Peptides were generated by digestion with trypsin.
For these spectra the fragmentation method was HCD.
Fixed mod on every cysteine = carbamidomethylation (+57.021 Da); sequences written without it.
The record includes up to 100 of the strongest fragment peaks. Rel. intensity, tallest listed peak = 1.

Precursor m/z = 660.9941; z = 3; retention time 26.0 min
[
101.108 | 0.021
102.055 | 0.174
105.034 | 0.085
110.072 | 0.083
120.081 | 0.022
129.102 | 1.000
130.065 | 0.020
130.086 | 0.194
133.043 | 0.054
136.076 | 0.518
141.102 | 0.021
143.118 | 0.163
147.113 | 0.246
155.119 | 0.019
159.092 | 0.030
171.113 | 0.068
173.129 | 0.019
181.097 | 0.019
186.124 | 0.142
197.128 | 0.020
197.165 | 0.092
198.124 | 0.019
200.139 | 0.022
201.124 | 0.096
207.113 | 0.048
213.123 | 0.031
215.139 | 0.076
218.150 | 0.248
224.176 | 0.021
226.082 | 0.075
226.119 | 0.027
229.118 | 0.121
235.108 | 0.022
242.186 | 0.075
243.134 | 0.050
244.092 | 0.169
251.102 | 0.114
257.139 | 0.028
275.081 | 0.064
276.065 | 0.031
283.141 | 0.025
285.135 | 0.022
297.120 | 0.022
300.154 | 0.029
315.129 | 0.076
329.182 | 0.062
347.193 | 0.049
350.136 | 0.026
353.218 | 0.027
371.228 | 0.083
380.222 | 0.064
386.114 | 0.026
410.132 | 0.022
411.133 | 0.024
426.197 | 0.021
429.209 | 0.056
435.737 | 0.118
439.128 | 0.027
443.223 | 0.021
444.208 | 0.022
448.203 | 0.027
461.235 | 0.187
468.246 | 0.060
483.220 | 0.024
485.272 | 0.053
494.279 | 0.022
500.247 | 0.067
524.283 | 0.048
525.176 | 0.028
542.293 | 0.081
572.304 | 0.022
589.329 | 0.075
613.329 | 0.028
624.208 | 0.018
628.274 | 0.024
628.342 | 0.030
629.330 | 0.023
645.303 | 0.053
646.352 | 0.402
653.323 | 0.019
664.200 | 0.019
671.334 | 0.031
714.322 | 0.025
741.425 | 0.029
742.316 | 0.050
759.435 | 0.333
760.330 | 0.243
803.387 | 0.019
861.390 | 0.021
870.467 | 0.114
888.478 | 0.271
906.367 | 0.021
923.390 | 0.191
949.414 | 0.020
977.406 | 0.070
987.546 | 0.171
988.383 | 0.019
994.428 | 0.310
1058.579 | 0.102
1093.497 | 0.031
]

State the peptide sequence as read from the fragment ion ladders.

The precursor ion at m/z 660.9941 carries charge 3+, so its neutral mass is 1979.960 Da.

With water plus a proton (19.018) as the starting point, the y ladder from the C-terminus reads:
y1 147.113: +128.095 = K
y2 218.150: +71.037 = A
y3 347.193: +129.043 = E
y4 461.235: +114.042 = N
y5 589.329: +128.094 = K
y6 646.352: +57.023 = G
y7 759.435: +113.083 = L/I
y8 888.478: +129.043 = E
y9 987.546: +99.068 = V
y10 1058.579: +71.033 = A
Remaining mass between the last y ion and MH+: 922.39 = residues left unassigned

b ladder, read from the N-terminal end, beginning with a proton (1.007):
b2 242.186: +241.179 = perhaps K + L/I (order unknown)
b3 371.228: +129.042 = E
b4 485.272: +114.044 = N
b5 645.303: +160.031 = C(+57.02)
b6 760.330: +115.027 = maybe D
b7 923.390: +163.060 = Y
b8 994.428: +71.038 = A
b9 1093.497: +99.069 = V

What the steps support is [241.179]ENC[115.027]YAVELGKNEAK; they leave the rest open. Each L may be isoleucine.

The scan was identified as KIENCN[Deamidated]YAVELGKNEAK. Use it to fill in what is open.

241.179 = KI (calculated 241.179)
115.027 = N[Deamidated] (calculated 115.027)
Whole peptide: calculated 1979.962 Da, measured 1979.960.

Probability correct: 99%
Ion assignments: a1 at 101.108, immonium E at 102.055, y1-18 at 129.102, y1-17 at 130.086, immonium C(cam) at 133.043, immonium Y at 136.076, int AV-28 at 143.118, y1 at 147.113, int AV at 171.113, int GK at 186.124, y2-18 at 200.139, y2-17 at 201.124, int YA-28 at 207.113, int IE-28 at 215.139, y2 at 218.150, b2-18 at 224.176, int EN-18 at 226.082, int VE at 229.118, int YA at 235.108, b2 at 242.186, int IE at 243.134, int EN at 244.092, int NC at 275.081, int CN[Deamidated] at 276.065, int NEA-18 at 297.120, int AVE at 300.154, int NEA at 315.129, y3-18 at 329.182, y3 at 347.193, int N[Deamidated]YA at 350.136, b3-18 at 353.218, b3 at 371.228, y7^2 at 380.222, int GKNE at 429.209, y8-18^2 at 435.737, int CN[Deamidated]Y at 439.128, y4-18 at 443.223, y4-17 at 444.208, y4 at 461.235, b4-17 at 468.246, b4 at 485.272, y9^2 at 494.279, y5-17 at 572.304, y5 at 589.329, b5-17 at 628.274, y6-18 at 628.342, y6-17 at 629.330, b5 at 645.303, y6 at 646.352, y7-18 at 741.425, b6-18 at 742.316, y7 at 759.435, b6 at 760.330, y15-18^2 at 861.390, y8-18 at 870.467, y8 at 888.478, b7-17 at 906.367, b7 at 923.390, b8-17 at 977.406, y9 at 987.546, b8 at 994.428, y10 at 1058.579, b9 at 1093.497